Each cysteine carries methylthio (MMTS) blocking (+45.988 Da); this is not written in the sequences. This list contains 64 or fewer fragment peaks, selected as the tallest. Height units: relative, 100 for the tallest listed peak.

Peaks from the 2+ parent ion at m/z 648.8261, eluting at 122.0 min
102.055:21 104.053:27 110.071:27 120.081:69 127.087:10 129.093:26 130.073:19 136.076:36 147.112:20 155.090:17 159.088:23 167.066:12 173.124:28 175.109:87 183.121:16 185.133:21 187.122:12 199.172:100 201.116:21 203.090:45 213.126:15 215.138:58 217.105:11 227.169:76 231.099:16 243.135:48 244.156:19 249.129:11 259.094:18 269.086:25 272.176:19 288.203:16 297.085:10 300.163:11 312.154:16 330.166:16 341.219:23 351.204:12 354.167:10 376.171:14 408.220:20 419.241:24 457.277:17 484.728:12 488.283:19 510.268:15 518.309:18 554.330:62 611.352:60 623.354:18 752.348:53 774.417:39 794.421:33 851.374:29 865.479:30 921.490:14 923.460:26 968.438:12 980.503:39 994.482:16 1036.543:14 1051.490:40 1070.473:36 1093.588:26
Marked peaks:
y1 +K 147.112
y5 457.277
y6 +P 554.330
y7 +G 611.352
y8 +Y 774.417
y9 +F 921.490
y10 +C 1070.473
b3 +ILC 376.171
internal-PPGV 351.204
imm. F 120.081
imm. Y 136.076
Candidates, best first:
1. ILCFYGPPGVGK (99%)
Theoretical neutral mass: 1295.6406 Da
Share of listed intensity explained: 22%
Bond coverage: 7 of 11
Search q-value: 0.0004
Protein's organism: Gallus gallus
Probably co-isolated: MALDIEIATYR, charge 2, m/z 648.34; its peaks: y4 510.268, y5 623.354, y7 865.479, y8 980.503, y9 1093.588

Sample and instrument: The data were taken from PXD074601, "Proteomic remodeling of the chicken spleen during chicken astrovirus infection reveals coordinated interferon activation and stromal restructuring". Biological source: Gallus gallus. Proteolytic enzyme: trypsin. Acquisition was done on Q Exactive.